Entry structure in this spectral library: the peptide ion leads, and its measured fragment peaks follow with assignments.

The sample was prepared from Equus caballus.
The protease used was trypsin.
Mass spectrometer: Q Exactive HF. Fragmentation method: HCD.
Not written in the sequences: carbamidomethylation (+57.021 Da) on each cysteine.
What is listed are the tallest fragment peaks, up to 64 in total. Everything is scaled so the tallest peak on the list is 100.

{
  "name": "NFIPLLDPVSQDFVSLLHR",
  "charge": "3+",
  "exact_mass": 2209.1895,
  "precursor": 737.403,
  "msms": [[234.12, 100, "a2"], [262.12, 67, "b2"], [1397.75, 64, "y12"], [439.26, 58, "int PLLD"], [211.14, 52, "int IP"], [375.20, 52, "b3"], [183.15, 43, "int IP-CO"], [1201.63, 36, "y10"], [120.08, 32, "imm F"], [699.38, 28, "y12 2+"], [625.38, 24, "y5"], [316.17, 22], [871.52, 21, "y7"], [175.12, 19, "y1"], [986.54, 16, "y8"], [918.51, 14, "y16 2+"], [1114.60, 14, "y9"], [324.23, 12, "int IPL"], [217.10, 12], [357.19, 12, "b3-H2O"], [724.45, 12, "y6"], [1512.79, 11, "y13"], [169.13, 9, "int PV-CO"], [129.10, 9], [425.26, 9, "y3"], [312.18, 8, "y2"], [1300.70, 8, "y11"], [538.35, 8, "y4"], [136.08, 7], [1513.77, 7], [197.13, 7, "int PV"], [527.25, 7, "int PVSQD"], [358.18, 7, "b3-NH3"], [130.07, 7], [635.37, 6, "int PLLDPV"], [1115.59, 6], [301.42, 6], [1184.59, 5, "y10-NH3"], [1380.72, 5, "y12-NH3"], [1625.85, 5, "y14"], [158.09, 5, "y1-NH3"], [965.48, 5], [326.17, 5, "int LDP"], [175.09, 5], [200.14, 5], [145.10, 5], [228.13, 4], [536.31, 4, "int PLLDP"], [110.07, 4, "imm H"], [756.89, 4, "y13 2+"], [284.16, 4, "int PVS"], [159.09, 4], [601.32, 4, "y10 2+"], [159.08, 4], [213.09, 4, "int DP"], [342.21, 4, "int LLD"], [147.11, 4], [201.12, 4, "int SL"], [1084.53, 4], [875.46, 4], [262.15, 4], [409.29, 4], [173.13, 3, "int SL-CO"], [607.38, 3, "y5-H2O"]]
}
Reliability: 99%

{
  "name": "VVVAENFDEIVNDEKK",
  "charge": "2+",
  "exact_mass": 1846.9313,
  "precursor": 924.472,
  "msms": [[199.14, 100, "b2"], [171.15, 58, "a2"], [298.21, 36, "b3"], [129.10, 27, "y1-H2O"], [1089.54, 26, "y9"], [732.39, 26, "y6"], [633.32, 26, "y5"], [1350.65, 18, "y11"], [634.31, 17], [1550.74, 16, "y13"], [1237.60, 16, "y10 M+1"], [1236.61, 16, "y10"], [622.36, 15], [974.51, 15, "y8"], [300.16, 14, "int VAE"], [143.12, 14, "int VA-CO"], [733.38, 14], [147.11, 14, "y1"], [519.28, 14, "y4"], [399.23, 14, "int VVAE"], [171.11, 12, "int VA"], [275.21, 12, "y2"], [270.18, 11, "int VVA"], [1479.71, 11, "y12"], [1480.68, 11], [369.25, 10, "b4"], [721.43, 10], [240.13, 10], [845.48, 9, "y7"], [120.08, 9, "imm F"], [404.25, 9, "y3"], [201.09, 9, "int AE"], [167.09, 9], [846.47, 8], [136.08, 8], [523.29, 8], [1650.82, 8], [775.87, 8, "y13 2+"], [127.09, 8], [1172.63, 8], [825.40, 8, "y14 2+"], [315.13, 8, "int AEN"], [234.12, 8], [175.12, 8], [204.13, 8], [916.48, 8], [253.19, 7], [110.07, 7], [1333.59, 7], [1044.55, 7], [1649.74, 7], [1352.62, 6], [290.18, 6], [244.16, 6], [159.08, 6], [1462.63, 6], [301.43, 6], [130.09, 6, "y1-NH3"], [244.09, 6, "int EN"], [386.23, 6, "y3-H2O"], [776.36, 5], [1552.70, 5], [177.10, 5], [245.07, 5]]
}
Reliability: 99%

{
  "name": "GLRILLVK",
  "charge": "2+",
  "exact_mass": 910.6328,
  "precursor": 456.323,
  "msms": [[666.47, 100, "b6"], [553.38, 68, "b5"], [129.10, 56, "y1-H2O"], [147.11, 48, "y1"], [130.09, 38, "y1-NH3"], [638.47, 37, "a6"], [737.54, 31, "a7"], [765.53, 27, "b7"], [120.08, 19], [175.12, 19], [246.18, 17, "y2"], [440.30, 15, "b4"], [136.08, 12], [143.12, 11, "a2"], [699.39, 11], [525.39, 10, "a5"], [183.15, 9], [439.20, 9], [474.28, 8], [230.15, 7], [717.33, 6], [177.10, 6], [110.07, 6], [204.13, 6], [602.34, 6], [197.13, 6], [187.14, 6], [226.12, 6], [159.09, 6], [613.31, 5], [621.35, 5], [541.31, 5], [485.25, 5], [585.32, 5], [394.18, 4], [536.36, 4, "b5-NH3"], [308.13, 4], [649.34, 4], [185.17, 4], [101.07, 4], [132.08, 4], [211.14, 4], [127.09, 4], [115.09, 4], [471.29, 4], [327.21, 4, "b3"], [158.09, 4], [254.15, 4], [228.17, 4, "y2-H2O"], [448.26, 4], [130.07, 4], [187.11, 4], [288.20, 4], [783.55, 3], [255.15, 3], [381.25, 3], [173.13, 3], [338.18, 3], [272.17, 3], [130.10, 3, "y1-H2O M+1"], [215.14, 3], [237.12, 3], [596.28, 3], [258.15, 3]]
}
Reliability: 99%

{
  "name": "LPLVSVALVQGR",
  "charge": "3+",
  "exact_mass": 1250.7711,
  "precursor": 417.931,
  "msms": [[187.11, 100], [360.20, 75, "y3"], [619.39, 68], [459.27, 66, "y4"], [175.12, 48, "y1"], [572.35, 26, "y5"], [211.14, 25, "b2"], [120.08, 25], [548.36, 24], [310.21, 23, "int PLV"], [232.14, 21, "y2"], [215.10, 20], [379.23, 18], [288.12, 15], [143.12, 14], [183.15, 13, "a2"], [158.09, 13, "y1-NH3"], [643.39, 13, "y6"], [147.08, 13], [228.13, 12], [591.38, 12, "b6-H2O"], [301.43, 12], [332.20, 12], [343.17, 12, "y3-NH3"], [129.10, 11], [204.13, 11], [408.27, 10], [680.43, 10, "b7"], [567.35, 10, "int PLVSVA"], [130.05, 9], [219.11, 9], [185.17, 9], [201.12, 9], [136.08, 9], [401.29, 9], [169.10, 8], [324.23, 8, "b3"], [288.20, 8], [147.11, 8], [342.19, 8, "y3-H2O"], [510.33, 8, "b5"], [233.16, 8], [271.18, 8], [492.32, 8, "b5-H2O"], [774.30, 7], [424.23, 7], [200.14, 7], [408.17, 7], [423.30, 7, "b4"], [304.13, 7], [478.30, 7], [261.16, 7], [173.09, 7], [496.32, 7], [169.87, 7], [397.24, 6, "int PLVS"], [398.23, 6], [101.07, 6, "imm Q"], [1135.22, 6], [116.07, 6], [605.37, 6], [159.09, 6], [191.07, 6], [185.13, 6]]
}
Reliability: 99%

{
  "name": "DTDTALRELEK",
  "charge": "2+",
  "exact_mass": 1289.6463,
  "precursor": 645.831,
  "msms": [[129.10, 100, "y1-H2O"], [147.11, 72, "y1"], [189.09, 62, "a2"], [1074.58, 55, "y9"], [217.08, 53, "b2"], [157.13, 51, "int AL-CO"], [858.51, 46, "y7"], [223.11, 45], [959.55, 45, "y8"], [130.09, 43, "y1-NH3"], [1144.55, 42, "b10"], [480.28, 40, "y8 2+"], [588.32, 39, "y10 2+"], [199.07, 38, "b2-H2O"], [787.47, 38, "y6"], [400.26, 37], [258.14, 36, "y2-H2O"], [185.13, 35, "int AL"], [144.07, 33], [902.42, 31, "b8"], [1015.50, 30, "b9"], [175.12, 30], [143.12, 29], [136.08, 28], [200.14, 26], [872.43, 26], [314.10, 24, "b3-H2O"], [674.39, 24, "y5"], [987.51, 22, "a9"], [1116.55, 22, "a10"], [813.45, 21], [102.06, 19, "imm E"], [110.07, 19], [874.43, 19], [159.08, 18], [537.79, 18, "y9 2+"], [636.82, 18, "prec-H2O 2+"], [199.14, 17], [911.49, 17], [276.16, 17, "y2"], [101.07, 16], [240.13, 16], [120.08, 16], [847.42, 16], [251.10, 16], [776.38, 15], [204.13, 14], [301.44, 13], [928.46, 13], [332.11, 13, "b3"], [960.54, 13], [661.35, 13], [243.13, 12, "int EL"], [436.72, 12], [512.23, 12], [171.08, 12], [773.38, 12, "b7"], [171.11, 11], [415.14, 11, "b4-H2O"], [1162.55, 11], [389.24, 11, "y3"], [1105.51, 11], [433.15, 11, "b4"], [228.13, 11]]
}
Reliability: 99%

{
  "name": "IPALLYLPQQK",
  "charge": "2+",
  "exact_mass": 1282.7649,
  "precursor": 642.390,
  "msms": [[484.30, 100], [500.28, 99, "y4"], [870.53, 70], [282.18, 60, "b3"], [120.08, 55], [967.58, 53], [187.14, 48], [731.38, 45], [235.11, 44], [136.08, 43, "imm Y"], [169.10, 42], [129.10, 39, "y1-H2O"], [175.12, 34], [167.09, 32], [776.43, 30, "y6"], [215.14, 28], [435.77, 27], [183.15, 26, "a2"], [211.14, 25, "b2"], [276.17, 25], [889.51, 25, "y7"], [613.37, 23, "y5"], [395.26, 23, "b4"], [147.11, 22, "y1"], [143.12, 21], [197.13, 20], [769.39, 19], [141.10, 18], [367.27, 17, "a4"], [660.40, 17], [799.40, 16], [203.07, 16], [110.07, 16], [768.89, 16], [201.12, 15], [142.12, 15], [634.33, 15], [740.38, 15], [1073.64, 14, "y9"], [226.12, 14], [930.47, 14], [130.09, 14, "y1-NH3"], [354.17, 13, "int PQQ"], [1002.60, 13, "y8"], [851.42, 13], [712.37, 12], [558.33, 12, "int PALLY"], [275.17, 12, "y2"], [159.09, 12], [101.07, 12, "imm Q"], [249.16, 11], [169.13, 11], [651.37, 11], [708.40, 10], [356.69, 10], [199.18, 10], [773.48, 10], [258.15, 10, "y2-NH3"], [518.30, 10], [195.11, 10], [912.48, 10], [671.41, 10, "b6"], [165.10, 10], [485.31, 9]]
}
Reliability: 99%